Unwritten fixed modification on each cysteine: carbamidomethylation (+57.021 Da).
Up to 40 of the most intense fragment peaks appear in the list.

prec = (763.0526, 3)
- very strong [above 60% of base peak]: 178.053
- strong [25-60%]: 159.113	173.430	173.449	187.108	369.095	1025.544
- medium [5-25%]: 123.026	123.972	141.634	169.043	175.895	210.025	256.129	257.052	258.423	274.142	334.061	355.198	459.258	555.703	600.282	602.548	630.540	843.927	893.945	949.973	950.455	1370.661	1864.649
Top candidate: SVSVQTMAIEDTPHGFKPQSK 0.90
PTMs: none
Chemical formula: C99H159N27O33S
Monoisotopic mass: 2286.1314 Da
Error: +2.0 ppm
Intensity explained: 36%
Bond coverage: 6 of 20
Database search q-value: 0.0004
Protein: CDK5 regulatory subunit-associated protein 2 (Cdk5rap2, Q8K389)
Taxon: Mus musculus
Fragment assignments: y4 = 459.258, y9 = 1025.544, y12 = 1370.661, y16^2 = 893.945, b2 = 187.108, b3 = 274.142, b3-H2O = 256.129, b4-H2O = 355.198, a2 = 159.113

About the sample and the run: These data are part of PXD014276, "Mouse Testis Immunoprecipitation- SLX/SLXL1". Organism(s): Mus musculus. Sample conditions: material: testis lysate; treatment: SLX/SLXL1 antibody immunoprecipitation. Cleaved with trypsin. The fragments were produced by HCD.